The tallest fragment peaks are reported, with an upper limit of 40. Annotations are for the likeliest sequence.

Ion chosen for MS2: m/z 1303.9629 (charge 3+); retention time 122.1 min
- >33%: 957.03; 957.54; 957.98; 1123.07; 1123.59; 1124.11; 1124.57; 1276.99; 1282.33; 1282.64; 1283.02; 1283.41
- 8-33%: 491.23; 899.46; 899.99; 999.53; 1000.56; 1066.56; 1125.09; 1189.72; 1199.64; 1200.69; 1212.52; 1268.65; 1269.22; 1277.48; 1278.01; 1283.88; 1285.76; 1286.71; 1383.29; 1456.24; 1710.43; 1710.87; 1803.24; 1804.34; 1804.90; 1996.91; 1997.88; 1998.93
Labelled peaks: 999.53 is y8 | 1996.91 is y16 | 1710.43 is y25^2+ | 491.23 is b2 +[+304.2054]-AD | 899.99 is b10^2+ | 957.54 is b11^2+ +N[+0.9840] | 1066.56 is b13^2+ +AF | 1212.52 is b15^2+ +YE | 1269.22 is b16^2+ +I | 1456.24 is b19^2+ +LNM[+15.9949] | 1997.88 is y16 iso1
Peptide call: [+304.2054]-ADNNFNK[+304.2054]EQ[+0.9840]QN[+0.9840]AFYEILNM[+15.9949]PNLNEEQR
Estimated confidence: very low, 15%
Runners-up: [+304.2054]-ADNNFNK[+304.2054]EQQ[+0.9840]N[+0.9840]AFYEILNM[+15.9949]PNLNEEQR, very low, 15%; [+304.2054]-ADN[+0.9840]NFNK[+304.2054]EQQN[+0.9840]AFYEILNM[+15.9949]PNLNEEQR, very low, 15%; [+304.2054]-ADNNFN[+0.9840]K[+304.2054]EQQN[+0.9840]AFYEILNM[+15.9949]PNLNEEQR, very low, 15%; other, low, 40%
Neutral mass: 3908.867 Da

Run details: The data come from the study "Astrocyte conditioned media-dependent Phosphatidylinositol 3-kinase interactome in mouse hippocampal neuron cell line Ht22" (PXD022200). The sample under study is from Mus musculus. Sample details: strain: Ht22; material: cells; extract: PI3K p85 immunoprecipitate; mixed channels: astrocyte conditioned media x3, cell-free media x3, blocking-peptide negative control. The proteins had been digested by trypsin. The spectra come from Orbitrap Fusion, and fragmentation was by CID. Fragment m/z values are accurate only to about 0.5.